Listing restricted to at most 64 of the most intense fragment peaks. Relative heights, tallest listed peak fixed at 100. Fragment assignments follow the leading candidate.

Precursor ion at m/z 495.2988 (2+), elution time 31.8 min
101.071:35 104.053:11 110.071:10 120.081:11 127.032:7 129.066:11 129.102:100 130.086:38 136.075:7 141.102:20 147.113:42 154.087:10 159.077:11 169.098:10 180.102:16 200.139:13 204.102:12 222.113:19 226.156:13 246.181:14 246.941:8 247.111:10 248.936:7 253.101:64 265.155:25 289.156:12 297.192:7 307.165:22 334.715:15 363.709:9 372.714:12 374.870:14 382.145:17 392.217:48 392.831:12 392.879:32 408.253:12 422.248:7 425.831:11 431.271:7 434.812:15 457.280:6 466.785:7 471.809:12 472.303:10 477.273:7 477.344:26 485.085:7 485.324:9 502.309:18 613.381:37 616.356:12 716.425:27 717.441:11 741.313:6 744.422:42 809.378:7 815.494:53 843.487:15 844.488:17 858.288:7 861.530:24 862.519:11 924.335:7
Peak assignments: y1 +K 147.11, y2 +V 246.18, y7 861.53, y7^2 431.27, y8^2 +A 466.79, b2 +GA 129.07, b6 613.38, b7 +M 744.42, b7^2 372.71, b8 +V 843.49, b8^2 422.25, y1-18 129.10, y1-17 130.09, b7-18^2 363.71, a2 101.07, a7 716.43, a8 815.49, imm(M) 104.05
Proposed sequence: GASLRKMVK
Probability correct: 0.95
Other candidates: none in contention
Formula: C42H80N14O11S
Calculated mass: 988.5852 Da
Share of listed intensity explained: 43%
Backbone bonds with an ion: 5 of 8
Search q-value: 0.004
Protein's organism: Homo sapiens
Observed mass: 988.583 Da

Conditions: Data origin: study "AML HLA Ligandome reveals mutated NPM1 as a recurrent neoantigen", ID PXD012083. Sample from Homo sapiens. The sample: material: peripheral blood mononuclear cells; clinical group: acute myeloid leukemia; extract: HLA-bound peptides (immunoprecipitation). There was no protease digestion in this experiment. The fragments were produced by HCD.